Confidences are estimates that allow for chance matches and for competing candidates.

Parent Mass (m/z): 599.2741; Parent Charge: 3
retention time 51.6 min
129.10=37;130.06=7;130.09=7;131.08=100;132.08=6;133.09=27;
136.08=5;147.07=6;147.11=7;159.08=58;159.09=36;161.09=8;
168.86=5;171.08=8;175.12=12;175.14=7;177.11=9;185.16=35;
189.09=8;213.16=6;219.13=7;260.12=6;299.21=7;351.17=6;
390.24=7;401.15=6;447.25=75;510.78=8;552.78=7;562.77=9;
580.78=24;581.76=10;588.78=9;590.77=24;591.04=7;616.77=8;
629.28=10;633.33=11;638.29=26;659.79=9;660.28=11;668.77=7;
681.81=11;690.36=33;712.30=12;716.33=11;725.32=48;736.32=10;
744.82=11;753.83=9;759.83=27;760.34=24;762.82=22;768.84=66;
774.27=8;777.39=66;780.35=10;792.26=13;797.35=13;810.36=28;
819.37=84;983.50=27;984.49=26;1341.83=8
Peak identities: 131.08 = a2, 159.08 = b2, 161.09 = internal-TS-CO, 171.08 = internal-TS-H2O, 189.09 = internal-TS, 219.13 = y2, 260.12 = b3, 580.78 = y11-H2O^2+, 629.28 = y12-H2O^2+, 638.29 = y12^2+, 681.81 = y13^2+, 716.33 = y14-H2O^2+, 725.32 = y14^2+, 759.83 = y15-H2O^2+, 768.84 = y15^2+, 780.35 = b16-H2O^2+, 810.36 = y16-H2O^2+, 819.37 = y16^2+
Candidate sequences:
* SATSSSPGSPIHSLETSL with a potassium ion in place of a proton (+37.956 Da); the site is not settled [0.20]
* SATSSSPGSPLHSLETSL plus a potassium ion in place of a proton (+37.956 Da), site not determined [0.20]
Precursor neutral mass: 1794.800 Da

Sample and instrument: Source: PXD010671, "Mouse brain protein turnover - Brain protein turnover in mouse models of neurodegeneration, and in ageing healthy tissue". Taxon: Mus musculus. The digest was prepared with trypsin. Acquisition: HCD on Q Exactive.